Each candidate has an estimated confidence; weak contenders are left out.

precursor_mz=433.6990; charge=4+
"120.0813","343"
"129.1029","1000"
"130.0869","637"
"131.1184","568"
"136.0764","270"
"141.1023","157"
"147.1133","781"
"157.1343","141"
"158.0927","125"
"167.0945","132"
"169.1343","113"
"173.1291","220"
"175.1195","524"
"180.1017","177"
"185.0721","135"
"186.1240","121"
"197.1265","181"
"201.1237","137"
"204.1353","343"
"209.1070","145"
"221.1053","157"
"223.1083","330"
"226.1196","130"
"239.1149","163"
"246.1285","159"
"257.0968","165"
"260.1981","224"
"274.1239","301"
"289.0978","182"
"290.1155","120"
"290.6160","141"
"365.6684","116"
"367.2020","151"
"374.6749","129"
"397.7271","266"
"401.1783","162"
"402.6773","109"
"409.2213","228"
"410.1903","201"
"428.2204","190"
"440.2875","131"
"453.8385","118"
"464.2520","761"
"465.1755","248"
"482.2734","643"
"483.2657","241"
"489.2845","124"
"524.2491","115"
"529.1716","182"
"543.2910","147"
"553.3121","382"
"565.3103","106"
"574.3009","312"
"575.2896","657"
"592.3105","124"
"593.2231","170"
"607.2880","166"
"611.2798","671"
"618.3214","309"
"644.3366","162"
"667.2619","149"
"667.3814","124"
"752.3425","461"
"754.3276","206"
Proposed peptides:
* HM[Oxidation]EDTHPDHQDILK (probable, 90%)
Elemental formula: C72H110N22O26S; Calculated monoisotopic mass: 1730.7682 Da; Bonds covered: 5 of 13; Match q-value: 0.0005; Protein's organism: Homo sapiens; Neutral mass: 1730.767 Da; Residues the ladder does not order: H1-D4, T5-H6, P7-D11
Identified fragments: {"129.1029": "y1-H2O", "130.0869": "y1-NH3", "147.1133": "y1", "221.1053": "b2-CH4SO", "260.1981": "y2", "453.8385": "b11+++", "465.1755": "b4-CH4SO", "483.2657": "y8++", "529.1716": "b4"}
Apparently also in the isolation window: RLPDAHSDYAR (3+), giving y1 175.1195, y3 409.2213, b4 482.2734, y4 524.2491, b5 553.3121, y5 611.2798

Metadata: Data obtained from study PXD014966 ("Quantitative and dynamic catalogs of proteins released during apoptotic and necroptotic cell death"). Sample organism: Homo sapiens. Sample conditions: time: 1 h; method: label-free. Peptides were generated by digestion with trypsin. The spectra were recorded with HCD fragmentation.